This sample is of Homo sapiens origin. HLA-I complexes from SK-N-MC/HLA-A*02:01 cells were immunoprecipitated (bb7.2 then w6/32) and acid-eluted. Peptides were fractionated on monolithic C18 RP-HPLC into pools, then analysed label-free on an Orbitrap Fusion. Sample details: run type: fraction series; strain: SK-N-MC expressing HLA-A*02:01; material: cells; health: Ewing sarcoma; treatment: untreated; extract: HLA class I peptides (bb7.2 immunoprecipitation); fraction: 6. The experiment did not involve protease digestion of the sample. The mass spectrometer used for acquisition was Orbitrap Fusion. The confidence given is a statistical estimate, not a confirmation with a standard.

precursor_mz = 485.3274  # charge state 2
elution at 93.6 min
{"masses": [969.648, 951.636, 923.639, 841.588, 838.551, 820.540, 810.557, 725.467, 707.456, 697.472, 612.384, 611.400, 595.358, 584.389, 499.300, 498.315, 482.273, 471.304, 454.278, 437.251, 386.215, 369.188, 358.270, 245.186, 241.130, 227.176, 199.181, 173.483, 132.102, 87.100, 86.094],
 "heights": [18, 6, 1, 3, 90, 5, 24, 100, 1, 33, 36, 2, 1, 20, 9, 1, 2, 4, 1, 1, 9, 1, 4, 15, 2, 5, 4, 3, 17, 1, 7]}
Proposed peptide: GATRLLLLL (65%); GTARILIIL (30%)
Neutral mass: 968.640 Da
Assignments (first sequence):
b7: 725.467
b8: 838.551
b6: 612.384
a7: 697.472
a8: 810.557
a6: 584.389
p: 969.648
y1: 132.102
y2: 245.186
b5: 499.300
b4: 386.215
y2-H2O: 227.176
b8-H2O: 820.540
a5: 471.304
y3: 358.270
y7: 841.588
b5-NH3: 482.273
b4-NH3: 369.188
b7-H2O: 707.456
b6-NH3: 595.358